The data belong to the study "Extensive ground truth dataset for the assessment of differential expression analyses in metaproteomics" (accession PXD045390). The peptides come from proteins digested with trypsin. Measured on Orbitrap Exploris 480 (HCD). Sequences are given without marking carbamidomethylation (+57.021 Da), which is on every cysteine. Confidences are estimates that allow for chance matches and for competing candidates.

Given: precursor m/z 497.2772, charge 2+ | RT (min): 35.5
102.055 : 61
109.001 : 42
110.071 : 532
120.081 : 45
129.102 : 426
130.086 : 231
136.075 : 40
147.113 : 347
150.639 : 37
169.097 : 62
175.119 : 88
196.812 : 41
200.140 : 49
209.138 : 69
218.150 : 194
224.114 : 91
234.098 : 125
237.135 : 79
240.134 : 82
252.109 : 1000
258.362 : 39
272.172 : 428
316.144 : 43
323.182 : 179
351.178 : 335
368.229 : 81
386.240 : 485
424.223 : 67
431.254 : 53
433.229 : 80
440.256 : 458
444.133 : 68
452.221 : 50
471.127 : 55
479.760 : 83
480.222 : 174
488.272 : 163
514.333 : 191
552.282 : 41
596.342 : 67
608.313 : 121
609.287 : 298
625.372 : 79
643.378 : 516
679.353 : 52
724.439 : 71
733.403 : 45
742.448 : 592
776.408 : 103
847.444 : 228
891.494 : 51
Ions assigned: 102.055 = imm E, 110.071 = imm H, 129.102 = y1-H2O, 130.086 = y1-NH3, 147.113 = y1, 169.097 = int PA, 200.140 = y2-H2O, 209.138 = int HV-CO, 218.150 = y2, 224.114 = a3, 234.098 = b3-H2O, 237.135 = int HV, 240.134 = int PAA, 252.109 = b3, 323.182 = a4, 351.178 = b4, 368.229 = y4-H2O, 386.240 = y4, 424.223 = b9 2+, 431.254 = y8-H2O 2+, 440.256 = y8 2+, 480.222 = b5, 488.272 = p-H2O 2+, 514.333 = y5, 608.313 = b6, 625.372 = y6-H2O, 643.378 = y6, 724.439 = y7-H2O, 742.448 = y7, 776.408 = b8, 847.444 = b9
Sequence: GGHVEKPAAK (99%)
Mods: none
Monoisotopic mass: 992.5403 Da
Precursor mass error: -0.5 ppm
Cleavages seen: 7 of 9
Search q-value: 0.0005